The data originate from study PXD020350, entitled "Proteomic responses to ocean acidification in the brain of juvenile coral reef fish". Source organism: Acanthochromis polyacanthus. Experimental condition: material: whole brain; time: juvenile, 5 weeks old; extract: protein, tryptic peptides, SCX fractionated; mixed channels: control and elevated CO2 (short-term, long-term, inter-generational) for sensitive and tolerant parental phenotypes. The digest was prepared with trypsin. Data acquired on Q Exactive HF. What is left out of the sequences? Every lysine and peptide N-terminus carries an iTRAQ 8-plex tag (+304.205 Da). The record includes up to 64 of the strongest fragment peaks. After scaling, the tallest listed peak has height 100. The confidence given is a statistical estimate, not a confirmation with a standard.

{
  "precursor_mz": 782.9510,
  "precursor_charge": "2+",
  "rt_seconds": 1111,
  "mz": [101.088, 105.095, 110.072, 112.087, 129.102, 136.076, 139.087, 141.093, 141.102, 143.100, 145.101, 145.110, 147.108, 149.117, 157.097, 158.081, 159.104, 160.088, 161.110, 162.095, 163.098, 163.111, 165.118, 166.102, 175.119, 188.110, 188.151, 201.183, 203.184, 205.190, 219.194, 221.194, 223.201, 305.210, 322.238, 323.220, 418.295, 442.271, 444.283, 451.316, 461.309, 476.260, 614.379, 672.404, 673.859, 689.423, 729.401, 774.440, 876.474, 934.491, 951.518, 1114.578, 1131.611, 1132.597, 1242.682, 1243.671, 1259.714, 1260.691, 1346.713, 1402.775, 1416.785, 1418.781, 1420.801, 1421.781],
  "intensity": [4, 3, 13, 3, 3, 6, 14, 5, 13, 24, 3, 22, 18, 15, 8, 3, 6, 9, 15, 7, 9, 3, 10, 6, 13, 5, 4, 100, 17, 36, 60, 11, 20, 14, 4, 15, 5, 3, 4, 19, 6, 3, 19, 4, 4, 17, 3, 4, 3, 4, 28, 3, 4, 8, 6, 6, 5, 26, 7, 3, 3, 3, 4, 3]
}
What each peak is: 451.316 is y1 +K, 614.379 is y2 +Y, 729.401 is y3 +D, 876.474 is y4 +F, 461.309 is b1 +R, 689.423 is b3 +LD, 951.518 is b5 +FD, 476.260 is b5(2+), 1114.578 is b6 +Y, 672.404 is b3-NH3, 934.491 is b5-NH3, 774.440 is precursor-NH3(2+), 112.087 is imm(R-NH3), 136.076 is imm(Y), 305.210 is intact tag
Possible sequences:
1. RLDFDYK [very high]
Mods: only the fixed ones | Calculated monoisotopic mass: 1563.8871 Da | Mass error: +0.3 ppm | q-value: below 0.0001 | Precursor neutral mass: 1563.887 Da | Order taken from the database: L2-D3